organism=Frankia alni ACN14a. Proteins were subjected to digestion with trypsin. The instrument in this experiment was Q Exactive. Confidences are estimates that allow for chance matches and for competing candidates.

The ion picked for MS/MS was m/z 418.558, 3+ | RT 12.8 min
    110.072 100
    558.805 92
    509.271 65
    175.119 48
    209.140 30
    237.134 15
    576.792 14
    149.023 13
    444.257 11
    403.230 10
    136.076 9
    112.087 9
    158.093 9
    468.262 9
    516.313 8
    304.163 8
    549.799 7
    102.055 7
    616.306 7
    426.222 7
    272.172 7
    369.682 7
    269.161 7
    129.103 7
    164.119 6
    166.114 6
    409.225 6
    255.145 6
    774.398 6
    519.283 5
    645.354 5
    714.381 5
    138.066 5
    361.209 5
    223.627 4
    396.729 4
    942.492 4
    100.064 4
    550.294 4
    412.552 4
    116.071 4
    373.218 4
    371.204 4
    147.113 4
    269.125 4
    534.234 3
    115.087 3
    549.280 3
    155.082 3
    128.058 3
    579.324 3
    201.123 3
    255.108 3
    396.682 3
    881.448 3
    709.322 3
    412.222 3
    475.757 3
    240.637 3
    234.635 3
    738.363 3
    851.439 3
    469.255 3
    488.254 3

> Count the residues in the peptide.
Its length is 10 residues.

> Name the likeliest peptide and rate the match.
HVSREELVER - 0.99

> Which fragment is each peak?
102.06 -> immonium E, 110.07 -> immonium H, 112.09 -> immonium R-NH3, 158.09 -> y1-NH3+, 175.12 -> y1+, 209.14 -> a2+, 237.13 -> b2+, 240.64 -> b4++, 304.16 -> y2+, 369.68 -> b6++, 403.23 -> y3+, 412.55 -> prec-H2O+++, 426.22 -> b7++, 475.76 -> b8++, 509.27 -> y8++, 516.31 -> y4+, 549.80 -> y9-H2O++, 550.29 -> y9-NH3++, 558.81 -> y9++, 645.35 -> y5+, 774.40 -> y6+, 851.44 -> b7+

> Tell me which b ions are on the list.
b2, b4, b6, b7 and b8.